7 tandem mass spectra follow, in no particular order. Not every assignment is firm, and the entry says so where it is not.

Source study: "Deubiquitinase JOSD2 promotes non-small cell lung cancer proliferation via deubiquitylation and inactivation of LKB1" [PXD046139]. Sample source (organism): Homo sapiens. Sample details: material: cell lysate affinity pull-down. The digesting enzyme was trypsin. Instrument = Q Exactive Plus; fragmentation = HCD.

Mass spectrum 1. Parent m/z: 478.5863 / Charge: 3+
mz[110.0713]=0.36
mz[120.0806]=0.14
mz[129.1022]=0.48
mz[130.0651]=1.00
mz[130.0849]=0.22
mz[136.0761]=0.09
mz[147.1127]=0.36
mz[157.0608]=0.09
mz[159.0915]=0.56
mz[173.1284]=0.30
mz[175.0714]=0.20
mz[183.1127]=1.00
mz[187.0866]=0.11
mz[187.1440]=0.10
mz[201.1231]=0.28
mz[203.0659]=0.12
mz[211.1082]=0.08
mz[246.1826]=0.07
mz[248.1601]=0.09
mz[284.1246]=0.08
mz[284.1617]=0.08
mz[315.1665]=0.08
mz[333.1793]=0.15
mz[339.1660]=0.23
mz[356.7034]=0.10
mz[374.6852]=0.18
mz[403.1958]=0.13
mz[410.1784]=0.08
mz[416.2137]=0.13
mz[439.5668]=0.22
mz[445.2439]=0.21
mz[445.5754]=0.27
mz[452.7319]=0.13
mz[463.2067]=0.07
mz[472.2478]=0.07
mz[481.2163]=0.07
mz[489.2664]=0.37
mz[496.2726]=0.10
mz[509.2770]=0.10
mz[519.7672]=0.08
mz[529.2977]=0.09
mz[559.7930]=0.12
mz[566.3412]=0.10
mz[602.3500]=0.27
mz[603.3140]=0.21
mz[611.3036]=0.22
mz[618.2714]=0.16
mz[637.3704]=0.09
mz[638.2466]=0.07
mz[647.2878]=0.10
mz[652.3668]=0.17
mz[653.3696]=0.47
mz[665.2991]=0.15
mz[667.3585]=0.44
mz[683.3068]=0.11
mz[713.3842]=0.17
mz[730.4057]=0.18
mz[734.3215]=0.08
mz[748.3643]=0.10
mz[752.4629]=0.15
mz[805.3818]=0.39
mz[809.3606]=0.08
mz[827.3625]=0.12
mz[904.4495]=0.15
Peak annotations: y1 +K (147.1127); y7 (904.4495); y7²⁺ (452.7319); y9²⁺ +TL (559.7930); b3 +KGE (315.1665); b4 +T (416.2137); b5 +L (529.2977); y1-H2O (129.1022); y1-NH3 (130.0849); parent-H2O³⁺ (472.2478)
Best match: KGETLSQEEQRK isolated at M+1
Chance of being right: 45%

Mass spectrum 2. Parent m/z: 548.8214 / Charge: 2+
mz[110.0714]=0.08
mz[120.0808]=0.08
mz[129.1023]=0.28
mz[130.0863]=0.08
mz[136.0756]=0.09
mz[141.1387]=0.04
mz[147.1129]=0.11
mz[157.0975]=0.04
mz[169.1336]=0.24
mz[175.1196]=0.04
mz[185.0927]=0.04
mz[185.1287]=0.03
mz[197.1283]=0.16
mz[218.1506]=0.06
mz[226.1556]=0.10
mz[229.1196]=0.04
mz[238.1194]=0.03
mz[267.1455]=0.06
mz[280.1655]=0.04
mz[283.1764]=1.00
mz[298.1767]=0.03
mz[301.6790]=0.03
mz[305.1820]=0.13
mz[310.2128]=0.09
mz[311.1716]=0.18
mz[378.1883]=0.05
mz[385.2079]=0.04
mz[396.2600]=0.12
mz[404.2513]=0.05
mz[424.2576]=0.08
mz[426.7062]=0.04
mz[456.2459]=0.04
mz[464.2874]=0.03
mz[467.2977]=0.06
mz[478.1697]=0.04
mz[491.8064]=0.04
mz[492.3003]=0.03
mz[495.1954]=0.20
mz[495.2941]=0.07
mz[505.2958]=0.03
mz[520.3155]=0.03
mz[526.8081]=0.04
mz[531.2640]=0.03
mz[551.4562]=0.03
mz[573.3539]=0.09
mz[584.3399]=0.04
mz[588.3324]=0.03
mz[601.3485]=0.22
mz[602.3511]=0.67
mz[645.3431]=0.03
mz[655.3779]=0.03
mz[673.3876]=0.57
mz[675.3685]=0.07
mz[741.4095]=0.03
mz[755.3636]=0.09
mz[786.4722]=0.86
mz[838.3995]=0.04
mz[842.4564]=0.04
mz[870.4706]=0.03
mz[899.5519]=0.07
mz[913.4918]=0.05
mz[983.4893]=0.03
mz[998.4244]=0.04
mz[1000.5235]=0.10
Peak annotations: y1 +K (147.1129); y2 +A (218.1506); y3 +S (305.1820); y4 +V (404.2513); y5 +T (505.2958); y6 +P (602.3511); y6²⁺ (301.6790); y7 +A (673.3876); y8 +L (786.4722); y9 +I (899.5519); y10²⁺ +T[-18.0106] (491.8064); y11²⁺ +G (520.3155); b4 (311.1716); b5 +L (424.2576); b6 +A (495.2941); y1-H2O (129.1023); y1-NH3 (130.0863); y6-H2O (584.3399); y7-H2O (655.3779); a4 (283.1764); a5 (396.2600); a6 (467.2977); int T[-18.0106]I-CO (169.1336); int LA (185.1287); int T[-18.0106]I (197.1283); int PTV-H2O (280.1655); int PTV (298.1767); int T[-18.0106]IL (310.2128); int PTVS (385.2079); int PTVSA (456.2459)
Best match: GGT[-18.0106]ILAPTVSAK
Chance of being right: 90%
Modifications: dehydration on T3; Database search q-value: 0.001; Taxon: Homo sapiens

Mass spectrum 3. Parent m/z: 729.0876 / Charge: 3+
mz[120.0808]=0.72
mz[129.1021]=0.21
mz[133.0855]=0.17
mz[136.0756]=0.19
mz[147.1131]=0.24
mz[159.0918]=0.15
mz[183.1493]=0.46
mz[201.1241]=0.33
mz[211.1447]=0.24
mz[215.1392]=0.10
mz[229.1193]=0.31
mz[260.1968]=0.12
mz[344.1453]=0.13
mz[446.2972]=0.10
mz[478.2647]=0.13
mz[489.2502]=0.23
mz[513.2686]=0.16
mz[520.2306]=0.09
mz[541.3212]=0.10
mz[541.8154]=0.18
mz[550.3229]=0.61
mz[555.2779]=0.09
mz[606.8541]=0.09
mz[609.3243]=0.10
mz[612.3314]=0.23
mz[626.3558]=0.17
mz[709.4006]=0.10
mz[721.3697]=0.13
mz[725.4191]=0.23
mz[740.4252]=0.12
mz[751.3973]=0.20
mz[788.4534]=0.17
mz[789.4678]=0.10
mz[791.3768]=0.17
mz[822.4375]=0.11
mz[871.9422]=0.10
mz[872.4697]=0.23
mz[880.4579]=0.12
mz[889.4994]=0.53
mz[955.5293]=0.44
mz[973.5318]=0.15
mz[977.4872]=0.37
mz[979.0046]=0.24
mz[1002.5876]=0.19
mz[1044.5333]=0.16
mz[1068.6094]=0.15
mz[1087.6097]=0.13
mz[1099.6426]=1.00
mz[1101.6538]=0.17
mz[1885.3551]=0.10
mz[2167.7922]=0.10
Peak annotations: y1 +K (147.1131); y2 +I (260.1968); y4 +SV (446.2972); y7 +DQV (788.4534); y8 +T (889.4994); y9 +L (1002.5876); y10 +P (1099.6426); y10²⁺ (550.3229); b2 +LN[+0.9840] (229.1193); b5 +GQV (513.2686); b6 +L (626.3558); b7 +V (725.4191); b9 +FT (973.5318); y1-H2O (129.1021); y4-NH3²⁺ (215.1392); y8-NH3 (872.4697); y10-H2O²⁺ (541.3212); y10-NH3²⁺ (541.8154); b6-NH3 (609.3243); b9-H2O (955.5293); b10-H2O (1068.6094); a2 (201.1241); int LP-CO (183.1493); int LP (211.1447); int PLTDQ (555.2779); Imm-F (120.0808)
Best match: LN[+0.9840]GQVLVFTLPLTDQVSVIK
Chance of being right: 98%
Modifications: deamidation on N2; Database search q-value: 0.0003; Taxon: Homo sapiens

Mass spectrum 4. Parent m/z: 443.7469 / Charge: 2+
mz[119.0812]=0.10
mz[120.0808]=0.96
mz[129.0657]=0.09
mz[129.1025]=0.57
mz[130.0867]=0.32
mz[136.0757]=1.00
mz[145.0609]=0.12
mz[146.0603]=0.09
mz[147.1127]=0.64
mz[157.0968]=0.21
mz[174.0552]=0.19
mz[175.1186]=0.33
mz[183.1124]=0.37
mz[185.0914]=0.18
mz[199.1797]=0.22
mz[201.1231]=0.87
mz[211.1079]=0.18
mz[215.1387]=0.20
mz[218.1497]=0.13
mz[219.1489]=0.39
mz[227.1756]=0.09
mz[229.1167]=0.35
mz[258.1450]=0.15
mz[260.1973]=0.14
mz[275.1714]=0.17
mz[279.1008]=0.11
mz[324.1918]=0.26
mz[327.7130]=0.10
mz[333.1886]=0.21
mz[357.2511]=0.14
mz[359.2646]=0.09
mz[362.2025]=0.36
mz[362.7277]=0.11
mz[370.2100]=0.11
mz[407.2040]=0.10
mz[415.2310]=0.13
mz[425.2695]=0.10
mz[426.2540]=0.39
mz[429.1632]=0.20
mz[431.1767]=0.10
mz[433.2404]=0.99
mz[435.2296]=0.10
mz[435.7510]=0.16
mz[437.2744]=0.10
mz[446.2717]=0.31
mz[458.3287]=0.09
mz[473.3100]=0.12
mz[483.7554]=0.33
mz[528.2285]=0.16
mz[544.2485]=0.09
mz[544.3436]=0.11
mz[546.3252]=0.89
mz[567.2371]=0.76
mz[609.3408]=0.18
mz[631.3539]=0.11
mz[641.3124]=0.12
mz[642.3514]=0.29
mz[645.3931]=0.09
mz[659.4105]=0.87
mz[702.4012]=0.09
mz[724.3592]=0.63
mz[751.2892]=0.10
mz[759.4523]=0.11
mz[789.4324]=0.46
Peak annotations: y1 +K (147.1127); y3 +LV (359.2646); y4 +V (458.3287); y6 +ED (702.4012); y7 +S (789.4324); b2 +PS (185.0914); b4 +ED (429.1632); b5 +V (528.2285); b6 +L (641.3124); y1-H2O (129.1025); y1-NH3 (130.0867); a2 (157.0968); parent-NH3²⁺ (435.2296)
Best match: PSEDVLVK
Chance of being right: 85%
Modifications: none; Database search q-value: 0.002; Taxon: Homo sapiens

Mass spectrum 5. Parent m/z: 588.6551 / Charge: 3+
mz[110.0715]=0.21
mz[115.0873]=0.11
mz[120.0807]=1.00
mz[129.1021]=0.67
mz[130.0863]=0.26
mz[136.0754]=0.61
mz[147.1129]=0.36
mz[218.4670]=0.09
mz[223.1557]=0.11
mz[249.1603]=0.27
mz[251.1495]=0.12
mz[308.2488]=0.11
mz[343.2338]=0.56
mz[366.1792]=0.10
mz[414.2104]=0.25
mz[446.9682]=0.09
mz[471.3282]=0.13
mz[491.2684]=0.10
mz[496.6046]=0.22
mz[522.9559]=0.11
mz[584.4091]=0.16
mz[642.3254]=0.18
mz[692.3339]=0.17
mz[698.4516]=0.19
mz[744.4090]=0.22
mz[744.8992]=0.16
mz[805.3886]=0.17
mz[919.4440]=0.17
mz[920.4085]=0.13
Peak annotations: y1 +K (147.1129); y3 +PV (343.2338); y4 +K (471.3282); y5 +L (584.4091); y6 +N (698.4516); y12²⁺ (744.4090); y12³⁺ (496.6046); b3 +YLH (414.2104); b5 +LD (642.3254); b6 +Y (805.3886); b7 +N (919.4440); y1-H2O (129.1021); y1-NH3 (130.0863); a2 (249.1603); int LH-CO (223.1557); int LH (251.1495); int HLD (366.1792); Imm-H (110.0715); Imm-F (120.0807); Imm-Y (136.0754)
Best match: YLHLDYNFNLKPVK
Chance of being right: 99%
Modifications: none; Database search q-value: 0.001; Taxon: Homo sapiens

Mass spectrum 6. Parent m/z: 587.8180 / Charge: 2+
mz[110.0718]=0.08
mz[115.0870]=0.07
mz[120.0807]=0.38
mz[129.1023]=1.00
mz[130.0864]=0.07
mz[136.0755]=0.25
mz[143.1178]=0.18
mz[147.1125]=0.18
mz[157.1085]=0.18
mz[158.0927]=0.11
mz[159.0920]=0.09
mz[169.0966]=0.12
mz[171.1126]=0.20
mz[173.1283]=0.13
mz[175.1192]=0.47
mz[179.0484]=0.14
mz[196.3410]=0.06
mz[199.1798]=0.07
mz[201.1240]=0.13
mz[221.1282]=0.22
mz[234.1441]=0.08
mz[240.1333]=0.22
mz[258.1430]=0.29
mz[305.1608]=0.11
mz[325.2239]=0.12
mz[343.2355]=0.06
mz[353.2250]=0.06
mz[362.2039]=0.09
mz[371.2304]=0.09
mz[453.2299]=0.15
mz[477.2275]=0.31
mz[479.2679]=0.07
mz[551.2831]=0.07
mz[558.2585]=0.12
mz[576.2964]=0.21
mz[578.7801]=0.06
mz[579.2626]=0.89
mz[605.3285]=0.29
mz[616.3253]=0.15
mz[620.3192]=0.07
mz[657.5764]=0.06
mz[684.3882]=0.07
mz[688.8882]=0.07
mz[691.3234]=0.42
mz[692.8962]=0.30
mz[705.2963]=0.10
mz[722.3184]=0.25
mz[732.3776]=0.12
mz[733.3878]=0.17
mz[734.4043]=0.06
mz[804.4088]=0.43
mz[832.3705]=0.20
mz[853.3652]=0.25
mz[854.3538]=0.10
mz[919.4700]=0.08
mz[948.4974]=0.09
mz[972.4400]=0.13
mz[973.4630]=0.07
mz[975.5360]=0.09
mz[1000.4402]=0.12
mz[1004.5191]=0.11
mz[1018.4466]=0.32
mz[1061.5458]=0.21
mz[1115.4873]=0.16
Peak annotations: y1 +K (147.1125); y2 +S (234.1441); y3 +Q (362.2039); y4 +N[+0.9840] (477.2275); y5 +V (576.2964); y6 +D (691.3234); y7 +I (804.4088); y9 +SL (1004.5191); y10 +G (1061.5458); b2 +IG (171.1126); b3 +S (258.1430); b4 +L (371.2304); y1-H2O (129.1023); y1-NH3 (130.0864); b3-H2O (240.1333); a2 (143.1178); a4 (343.2355)
Best match: IGSLIDVN[+0.9840]QSK
Chance of being right: 98%
Modifications: deamidation on N8; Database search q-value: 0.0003

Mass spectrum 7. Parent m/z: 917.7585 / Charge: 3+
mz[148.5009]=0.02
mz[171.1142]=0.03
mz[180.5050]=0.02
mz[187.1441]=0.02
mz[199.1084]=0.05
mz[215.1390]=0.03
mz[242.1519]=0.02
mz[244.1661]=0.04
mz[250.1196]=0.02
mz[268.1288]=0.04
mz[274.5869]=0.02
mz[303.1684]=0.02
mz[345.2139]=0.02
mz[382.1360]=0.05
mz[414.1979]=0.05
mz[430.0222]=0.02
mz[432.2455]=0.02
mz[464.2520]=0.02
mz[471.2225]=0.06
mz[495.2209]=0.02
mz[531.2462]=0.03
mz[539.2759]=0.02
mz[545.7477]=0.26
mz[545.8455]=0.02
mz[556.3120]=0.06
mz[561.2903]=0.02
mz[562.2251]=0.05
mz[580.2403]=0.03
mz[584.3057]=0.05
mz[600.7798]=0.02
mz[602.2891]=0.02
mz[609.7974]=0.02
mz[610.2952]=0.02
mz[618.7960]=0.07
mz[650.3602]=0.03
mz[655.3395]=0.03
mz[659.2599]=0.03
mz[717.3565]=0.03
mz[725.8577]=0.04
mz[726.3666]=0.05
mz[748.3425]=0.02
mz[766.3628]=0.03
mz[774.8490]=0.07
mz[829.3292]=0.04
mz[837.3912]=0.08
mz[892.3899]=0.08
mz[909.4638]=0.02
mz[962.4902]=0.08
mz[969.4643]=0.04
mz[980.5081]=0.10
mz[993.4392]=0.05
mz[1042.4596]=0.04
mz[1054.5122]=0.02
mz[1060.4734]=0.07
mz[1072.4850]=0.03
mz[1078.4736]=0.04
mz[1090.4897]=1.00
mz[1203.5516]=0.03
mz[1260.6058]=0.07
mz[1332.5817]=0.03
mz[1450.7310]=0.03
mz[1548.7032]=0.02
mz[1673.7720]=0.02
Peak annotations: y2 +PK (244.1661); y3 +T (345.2139); y4 +S (432.2455); y5 +E (561.2903); y8 +SDE (892.3899); y9 +T (993.4392); y10 +P (1090.4897); y10²⁺ (545.7477); y11 +I (1203.5516); y11²⁺ (602.2891); y12 +G (1260.6058); y16 (1673.7720); y16²⁺ (837.3912); b2 +TL (215.1390); b3 +S[+79.9663] (382.1360); b5 +PT (580.2403); b7 +PA (748.3425); b11 (1078.4736); b16 (1548.7032); y10-H2O (1072.4850); b5-H2O (562.2251); b7-H3PO4 (650.3602); b10-H3PO4 (909.4638); b11-H3PO4 (980.5081); b11-H2O (1060.4734); b16-H3PO4 (1450.7310); a2 (187.1441); int GI (171.1142); int PT (199.1084); int PTSQ (414.1979); int PTSQG (471.2225); int PTSQGI (584.3057)
Best match: TLS[+79.9663]PTPASATAPTSQGIPTSDEESTPK
Chance of being right: 98%
Modifications: phosphorylation on S3; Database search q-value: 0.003; Taxon: Homo sapiens